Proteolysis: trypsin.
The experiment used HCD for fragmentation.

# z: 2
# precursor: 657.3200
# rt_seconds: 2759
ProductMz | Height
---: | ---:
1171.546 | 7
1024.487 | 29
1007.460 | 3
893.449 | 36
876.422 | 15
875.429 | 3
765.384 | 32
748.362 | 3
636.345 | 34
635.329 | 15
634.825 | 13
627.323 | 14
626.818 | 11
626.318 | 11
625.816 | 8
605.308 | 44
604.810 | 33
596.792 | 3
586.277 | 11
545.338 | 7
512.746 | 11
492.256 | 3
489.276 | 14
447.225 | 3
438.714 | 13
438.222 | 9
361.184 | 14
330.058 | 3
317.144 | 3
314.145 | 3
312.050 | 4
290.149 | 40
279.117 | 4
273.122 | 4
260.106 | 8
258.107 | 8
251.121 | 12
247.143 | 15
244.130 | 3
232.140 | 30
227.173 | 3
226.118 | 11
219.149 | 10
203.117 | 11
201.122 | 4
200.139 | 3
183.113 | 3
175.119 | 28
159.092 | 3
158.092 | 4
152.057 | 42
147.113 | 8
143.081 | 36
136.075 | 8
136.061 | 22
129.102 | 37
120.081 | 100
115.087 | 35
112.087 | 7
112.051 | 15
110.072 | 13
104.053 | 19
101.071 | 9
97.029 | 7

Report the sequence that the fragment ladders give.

The uncharged mass of the precursor at m/z 657.3200 (2+) is 1312.625 Da.

y-ion ladder, read starting at the C-terminus, from H2O plus a proton (19.018):
y1 175.119: +156.101 = R
y2 232.140: +57.021 = G
y3 361.184: +129.044 = E
y4 489.276: +128.092 = K
y5 636.345: +147.069 = F
y6 765.384: +129.039 = E
y7 893.449: +128.065 = Q
y8 1024.487: +131.038 = M
y9 1171.546: +147.059 = F
From the end of the y ladder to the whole peptide (MH+): 142.09 = a gap consistent with A + A

b ladder as read from the N-terminus, with a proton (1.007) as the base:
b ion 143.081: +142.074 = a gap consistent with A + A
b ion 290.149: +147.068 = F

Putting the steps together: [gap 142.074]FMQEFKEGR. This is not a full sequence.

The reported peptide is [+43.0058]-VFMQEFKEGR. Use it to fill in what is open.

[+43.0058]-V accounts for the 142.074 gap (calc. 142.074).
Its calculated mass is 1312.623 Da, and the precursor gives 1312.625.

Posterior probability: 0.99
What each peak is: 101.071: immonium Q, 104.053: immonium M, 112.087: immonium R-NH3, 115.087: a1, 120.081: immonium F, 143.081: b1, 158.092: y1-NH3, 175.119: y1, 232.140: y2, 251.121: internal FM-CO, 258.107: internal QE, 260.106: internal MQ, 279.117: internal FM, 290.149: b2, 361.184: y3, 438.222: y7-H2O^2, 438.714: y7-NH3^2, 447.225: y7^2, 489.276: y4, 512.746: y8^2, 586.277: y9^2, 636.345: y5, 748.362: y6-NH3, 765.384: y6, 875.429: y7-H2O, 876.422: y7-NH3, 893.449: y7, 1007.460: y8-NH3, 1024.487: y8, 1171.546: y9